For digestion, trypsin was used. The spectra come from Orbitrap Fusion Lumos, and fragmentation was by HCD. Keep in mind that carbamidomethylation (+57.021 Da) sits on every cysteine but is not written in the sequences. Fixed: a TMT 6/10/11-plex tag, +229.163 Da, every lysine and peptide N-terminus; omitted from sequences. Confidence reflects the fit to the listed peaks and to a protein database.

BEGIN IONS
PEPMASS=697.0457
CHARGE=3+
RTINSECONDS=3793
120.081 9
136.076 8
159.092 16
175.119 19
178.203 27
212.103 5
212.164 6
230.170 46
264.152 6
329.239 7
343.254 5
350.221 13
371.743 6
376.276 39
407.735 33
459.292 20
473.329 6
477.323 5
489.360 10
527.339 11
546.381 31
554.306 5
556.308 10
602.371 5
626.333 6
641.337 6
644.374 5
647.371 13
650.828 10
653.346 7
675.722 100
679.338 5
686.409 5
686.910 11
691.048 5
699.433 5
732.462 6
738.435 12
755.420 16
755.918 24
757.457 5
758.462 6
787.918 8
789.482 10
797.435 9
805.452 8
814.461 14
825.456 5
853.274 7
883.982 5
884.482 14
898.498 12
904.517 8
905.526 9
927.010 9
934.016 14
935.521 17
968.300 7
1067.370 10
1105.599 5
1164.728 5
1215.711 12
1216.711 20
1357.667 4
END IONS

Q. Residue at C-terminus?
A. K, that is, lysine.

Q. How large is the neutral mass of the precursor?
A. 2088.115 Da, which is the difference m/z − 1.00728 multiplied by 3.

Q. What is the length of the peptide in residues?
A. Number of residues: 14.

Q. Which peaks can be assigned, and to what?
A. 376.28: y1 | 489.36: y2 | 546.38: y3 | 732.46: y4 | 789.48: y5 | 904.52: y6 | 699.43: b4 | 350.22: b4²⁺ | 814.46: b5 | 407.74: b5²⁺ | 650.83: b9²⁺ | 1357.67: b10 | 679.34: b10²⁺ | 797.44: b5-NH3 | 691.05: precursor-H2O³⁺ | 159.09: W immonium | 230.17: whole tag

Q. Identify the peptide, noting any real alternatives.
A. RVVDDWANDGWGLK
Confidence: secure, 99%

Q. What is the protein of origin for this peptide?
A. Calnexin (Canx, P35564), residues 446 to 459.

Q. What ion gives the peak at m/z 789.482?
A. Identity of m/z 789.482: y5 - the last 5 residues (GWGLK), charge 1+.

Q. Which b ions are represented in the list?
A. b4, b5, b9 and b10.